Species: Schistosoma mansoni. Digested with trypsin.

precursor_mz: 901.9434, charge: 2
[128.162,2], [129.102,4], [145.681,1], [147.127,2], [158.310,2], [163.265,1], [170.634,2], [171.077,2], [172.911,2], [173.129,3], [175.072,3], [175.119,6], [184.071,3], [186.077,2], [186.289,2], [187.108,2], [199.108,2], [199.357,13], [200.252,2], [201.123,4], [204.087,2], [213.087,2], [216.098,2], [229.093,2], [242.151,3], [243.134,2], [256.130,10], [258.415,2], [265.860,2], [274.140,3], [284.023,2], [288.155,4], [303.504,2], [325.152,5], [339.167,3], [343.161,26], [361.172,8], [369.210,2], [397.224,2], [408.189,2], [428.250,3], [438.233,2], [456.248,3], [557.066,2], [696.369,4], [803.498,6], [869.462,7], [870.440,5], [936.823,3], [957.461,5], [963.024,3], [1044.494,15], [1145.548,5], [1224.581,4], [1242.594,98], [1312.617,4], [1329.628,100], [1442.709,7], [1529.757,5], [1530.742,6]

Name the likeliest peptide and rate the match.
1. SSVSISPTSSSSSFTVSR, 99%

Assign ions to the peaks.
173.13 (int SI-CO) | 175.07 (b2) | 175.12 (y1) | 187.11 (int SV) | 199.11 (int PT) | 201.12 (int SI) | 256.13 (b3-H2O) | 274.14 (b3) | 288.16 (int SIS) | 343.16 (b4-H2O) | 361.17 (b4) | 456.25 (b5-H2O) | 696.37 (y6) | 870.44 (y8) | 957.46 (y9) | 1044.49 (y10) | 1145.55 (y11) | 1224.58 (y12-H2O) | 1242.59 (y12) | 1312.62 (y13-NH3) | 1329.63 (y13) | 1442.71 (y14) | 1529.76 (y15)

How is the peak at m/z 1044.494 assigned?
It is y10 at m/z 1044.494: the last 10 residues (SSSSSFTVSR), charge 1+.